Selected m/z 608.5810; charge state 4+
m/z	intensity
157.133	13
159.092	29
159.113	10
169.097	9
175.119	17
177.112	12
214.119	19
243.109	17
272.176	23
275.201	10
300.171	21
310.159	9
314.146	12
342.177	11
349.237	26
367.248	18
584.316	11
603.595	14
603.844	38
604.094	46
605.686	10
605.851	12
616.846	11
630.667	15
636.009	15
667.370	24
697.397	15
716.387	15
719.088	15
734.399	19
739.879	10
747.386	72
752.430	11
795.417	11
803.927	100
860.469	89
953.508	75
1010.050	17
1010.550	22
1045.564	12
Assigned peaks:
616.846: y11^2
667.370: y12^2
747.386: y13^2
803.927: y14^2
860.469: y15^2
953.508: y16^2
636.009: y16^3
1010.050: y17^2
1045.564: y18^2
214.119: b2
342.177: b3
795.417: y14-17^2
243.109: int NQ
272.176: int IW-28
300.171: int IW
314.146: int NQA
159.092: immonium W
1010.550: y17^2 M+1
Suggested sequence: VNQAIWLLC[+57.0215]TGAREAAFRNIK, tentative, 45% / VNQAIWLIC[+57.0215]TGAREAAFRNIK, tentative, 45%
These differ only by I and L, which have the same mass.
Observed mass: 2430.295 Da

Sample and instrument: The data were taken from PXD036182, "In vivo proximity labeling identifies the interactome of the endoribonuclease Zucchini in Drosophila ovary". Organism: Drosophila melanogaster. TurboID proximity labeling in Drosophila ovaries was used to map the proximal proteome of the piRNA biogenesis endoribonuclease Zucchini (Zuc). Biotinylated peptides from ovaries expressing Zuc-TurboID were compared with a control TurboID construct, here a nuclear export signal (NES) TurboID. Experimental condition: material: ovary; genotype: transgenic Zucchini-TurboID; treatment: bait: Zucchini-TurboID; extract: streptavidin-enriched biotinylated peptides. Proteins were subjected to digestion with trypsin. Instrument: Orbitrap Eclipse, HCD.